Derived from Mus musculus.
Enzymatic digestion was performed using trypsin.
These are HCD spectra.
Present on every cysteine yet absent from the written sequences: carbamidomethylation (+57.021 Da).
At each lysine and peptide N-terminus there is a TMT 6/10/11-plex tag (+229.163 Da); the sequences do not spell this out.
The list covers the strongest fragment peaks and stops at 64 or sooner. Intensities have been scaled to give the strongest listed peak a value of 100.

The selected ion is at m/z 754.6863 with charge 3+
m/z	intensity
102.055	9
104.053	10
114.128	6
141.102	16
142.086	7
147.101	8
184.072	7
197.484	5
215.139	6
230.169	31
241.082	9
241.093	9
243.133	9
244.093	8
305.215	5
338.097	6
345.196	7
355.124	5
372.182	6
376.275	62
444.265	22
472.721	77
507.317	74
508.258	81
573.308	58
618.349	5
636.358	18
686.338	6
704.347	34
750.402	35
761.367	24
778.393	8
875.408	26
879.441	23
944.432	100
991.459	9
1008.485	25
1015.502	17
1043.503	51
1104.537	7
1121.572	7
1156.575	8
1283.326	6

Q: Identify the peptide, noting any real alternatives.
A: DVEMGNS(+79.97)VIEENEMK - confident

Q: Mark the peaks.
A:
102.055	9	E immonium
104.053	10	M immonium
114.128	6	unassigned
141.102	16	unassigned
142.086	7	unassigned
147.101	8	unassigned
184.072	7	unassigned
197.484	5	unassigned
215.139	6	internal IE-CO
230.169	31	tag ion
241.082	9	unassigned
241.093	9	unassigned
243.133	9	internal IE
244.093	8	internal EN
305.215	5	unassigned
338.097	6	unassigned
345.196	7	b1
355.124	5	unassigned
372.182	6	unassigned
376.275	62	y1
444.265	22	b2
472.721	77	unassigned
507.317	74	y2
508.258	81	unassigned
573.308	58	b3
618.349	5	y3-H2O
636.358	18	y3
686.338	6	b4-H2O
704.347	34	b4
750.402	35	y4
761.367	24	b5
778.393	8	unassigned
875.408	26	b6
879.441	23	y5
944.432	100	b7-H3PO4
991.459	9	y6-NH3
1008.485	25	y6
1015.502	17	unassigned
1043.503	51	b8-H3PO4
1104.537	7	y7-NH3
1121.572	7	y7
1156.575	8	b9-H3PO4
1283.326	6	unassigned